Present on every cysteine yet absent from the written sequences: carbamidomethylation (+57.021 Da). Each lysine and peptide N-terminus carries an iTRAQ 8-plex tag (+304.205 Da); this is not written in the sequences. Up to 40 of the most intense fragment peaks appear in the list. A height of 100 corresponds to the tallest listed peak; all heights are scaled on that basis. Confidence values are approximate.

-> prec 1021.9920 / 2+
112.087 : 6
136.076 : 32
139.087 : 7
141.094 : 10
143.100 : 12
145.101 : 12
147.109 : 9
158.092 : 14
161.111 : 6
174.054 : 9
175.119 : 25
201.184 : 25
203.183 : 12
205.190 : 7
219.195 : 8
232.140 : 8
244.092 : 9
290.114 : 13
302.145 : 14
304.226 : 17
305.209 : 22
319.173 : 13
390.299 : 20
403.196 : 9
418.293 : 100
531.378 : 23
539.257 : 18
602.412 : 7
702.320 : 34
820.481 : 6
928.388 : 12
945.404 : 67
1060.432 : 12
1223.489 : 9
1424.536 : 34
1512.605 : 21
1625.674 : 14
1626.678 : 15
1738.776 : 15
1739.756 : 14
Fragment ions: {"175.119": "y1", "232.140": "y2", "319.173": "y3", "539.257": "y5", "702.320": "y6", "945.404": "y8", "1060.432": "y9", "1223.489": "y10", "1512.605": "y12", "1625.674": "y13", "418.293": "b1", "531.378": "b2", "602.412": "b3", "820.481": "b4", "158.092": "y1-NH3", "302.145": "y3-NH3", "928.388": "y8-NH3", "1424.536": "y11-NH3", "390.299": "a1", "244.092": "int. NE", "290.114": "int. AW(+31.99)", "403.196": "int. IAW(+31.99)", "112.087": "imm R-NH3", "136.076": "imm Y", "1626.678": "y13 isotope"}
Candidate: LIAW(+31.99)YDNEYGYSGR [90%]
Mods: dioxidation on W4 | Molecular formula: C86[13C]7H131N22[15N]O29 | Error: +0.3 ppm | Backbone bonds with an ion: 11 of 13 | From protein: Glyceraldehyde-3-phosphate dehydrogenase (GapC1, Q9M7R4) | Position in protein: 349-362 | Protein's organism: Phaeodactylum tricornutum | Precursor neutral mass: 2041.969 Da | Stretches of unproven order: N7-E8, G10-Y11

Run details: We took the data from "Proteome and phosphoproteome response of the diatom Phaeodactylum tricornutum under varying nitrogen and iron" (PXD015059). Taxon: Phaeodactylum tricornutum. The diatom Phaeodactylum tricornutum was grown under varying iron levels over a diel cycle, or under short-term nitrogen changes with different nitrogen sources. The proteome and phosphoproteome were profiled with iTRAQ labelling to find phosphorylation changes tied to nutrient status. Sample conditions: material: cells. Proteins were proteolysed with trypsin. MS instrument: LTQ Orbitrap Velos.